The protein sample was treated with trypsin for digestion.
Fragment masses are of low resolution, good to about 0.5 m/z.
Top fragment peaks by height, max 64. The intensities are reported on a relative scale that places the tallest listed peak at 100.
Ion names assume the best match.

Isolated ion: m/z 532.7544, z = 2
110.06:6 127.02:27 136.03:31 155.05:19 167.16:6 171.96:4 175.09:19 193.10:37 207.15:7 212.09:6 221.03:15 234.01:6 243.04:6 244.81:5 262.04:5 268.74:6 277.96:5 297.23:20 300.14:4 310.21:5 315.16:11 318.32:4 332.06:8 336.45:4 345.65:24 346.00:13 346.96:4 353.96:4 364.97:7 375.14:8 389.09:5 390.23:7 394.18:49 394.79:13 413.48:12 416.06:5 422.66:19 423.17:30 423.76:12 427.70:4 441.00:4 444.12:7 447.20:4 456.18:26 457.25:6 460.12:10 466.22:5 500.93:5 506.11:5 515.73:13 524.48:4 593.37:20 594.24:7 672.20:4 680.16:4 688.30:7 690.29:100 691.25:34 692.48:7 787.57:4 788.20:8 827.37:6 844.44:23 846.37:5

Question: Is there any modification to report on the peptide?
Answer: No modifications to list.

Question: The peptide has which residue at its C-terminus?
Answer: That is arginine (R).

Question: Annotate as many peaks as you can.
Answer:
mz,ion
175.09,y1 +R
262.04,y2 +S
456.18,y4 +GH
593.37,y5 +H
297.23,y5++
690.29,y6 +P
345.65,y6++
394.18,y7++ +P
844.44,y8 +G
423.17,y8++
221.03,b2 +GY
375.14,b4 +GP
827.37,y8-NH3
193.10,a2
110.06,imm(H)
136.03,imm(Y)
457.25,y4 13C
594.24,y5 13C
691.25,y6 13C

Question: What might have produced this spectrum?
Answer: GYGPPHGHSR
Match probability: 0.99
Could also be: none in contention

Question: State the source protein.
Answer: Histidine-rich glycoprotein (Hrg, Q9ESB3), residues 430 to 439.